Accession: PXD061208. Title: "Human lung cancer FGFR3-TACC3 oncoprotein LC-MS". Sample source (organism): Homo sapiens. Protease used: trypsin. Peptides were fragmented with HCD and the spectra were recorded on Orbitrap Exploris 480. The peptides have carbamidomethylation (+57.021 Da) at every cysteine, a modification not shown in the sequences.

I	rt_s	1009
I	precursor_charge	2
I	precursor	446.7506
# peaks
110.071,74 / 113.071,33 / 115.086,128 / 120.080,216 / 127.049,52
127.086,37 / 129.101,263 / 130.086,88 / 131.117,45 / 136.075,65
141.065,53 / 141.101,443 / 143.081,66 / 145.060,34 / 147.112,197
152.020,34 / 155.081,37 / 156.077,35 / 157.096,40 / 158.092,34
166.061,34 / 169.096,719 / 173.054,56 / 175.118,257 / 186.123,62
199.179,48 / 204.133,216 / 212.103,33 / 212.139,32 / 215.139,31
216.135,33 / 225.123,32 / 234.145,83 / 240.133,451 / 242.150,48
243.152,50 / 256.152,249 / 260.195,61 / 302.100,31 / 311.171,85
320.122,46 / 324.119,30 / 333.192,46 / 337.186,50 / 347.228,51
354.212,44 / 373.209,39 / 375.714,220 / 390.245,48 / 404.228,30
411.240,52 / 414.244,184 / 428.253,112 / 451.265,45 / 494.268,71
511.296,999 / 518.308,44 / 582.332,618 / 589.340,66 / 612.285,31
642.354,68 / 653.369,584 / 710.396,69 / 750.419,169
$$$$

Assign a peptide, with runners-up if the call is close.
1) AAPAAPPAAR, probability 0.99

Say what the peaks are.
y1 = 175.118 | y4 = 414.244 | y5 = 511.296 | y5(2+) = 256.152 | y6 = 582.332 | y7 = 653.369 | y8 = 750.419 | y8(2+) = 375.714 | b2 = 143.081 | b3 = 240.133 | b4 = 311.171 | y1-17 = 158.092 | y5-17 = 494.268 | a2 = 115.086 | a3 = 212.139 | internal AP-28 = 141.101 | internal AP = 169.096 | internal PAAP = 337.186